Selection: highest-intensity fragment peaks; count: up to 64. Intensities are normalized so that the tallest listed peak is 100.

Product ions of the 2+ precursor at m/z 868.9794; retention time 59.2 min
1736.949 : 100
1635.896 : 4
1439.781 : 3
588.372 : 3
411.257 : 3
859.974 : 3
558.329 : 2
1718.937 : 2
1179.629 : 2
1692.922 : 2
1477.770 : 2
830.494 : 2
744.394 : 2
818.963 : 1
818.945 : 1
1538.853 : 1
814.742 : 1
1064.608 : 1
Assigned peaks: 588.372 is y5; 830.494 is y7; 1064.608 is y9; 1179.629 is y10; 1439.781 is y12; 1538.853 is y13; 1635.896 is y14; 411.257 is b4; 558.329 is b5; 744.394 is b7; 1477.770 is b13; 859.974 is precursor-H2O++; 1736.949 is precursor
Peptide call: TPVLFDAYEIKEAIK
ID confidence: confident
Next best: nothing close
Elemental formula: C82H129N17O24; Explained intensity: 94%; Backbone bonds with an ion: 10 of 14; Organism: Bos taurus

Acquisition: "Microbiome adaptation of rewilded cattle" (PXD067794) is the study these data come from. The origin of the sample is Bos taurus. Microbial cells washed off faeces with tert-butanol/Tween buffer, bead-beaten in SDS lysis buffer, cleaned by SDS-PAGE, in-gel trypsin digestion; nano-LC-MS/MS on a timsTOF Pro. Experimental condition: material: feces; setting: rewilded free-ranging herd, forest and coastal foraging; extract: microbial cell protein, in-gel tryptic digest. Digestion of the proteins employed trypsin. Instrument | timsTOF Pro.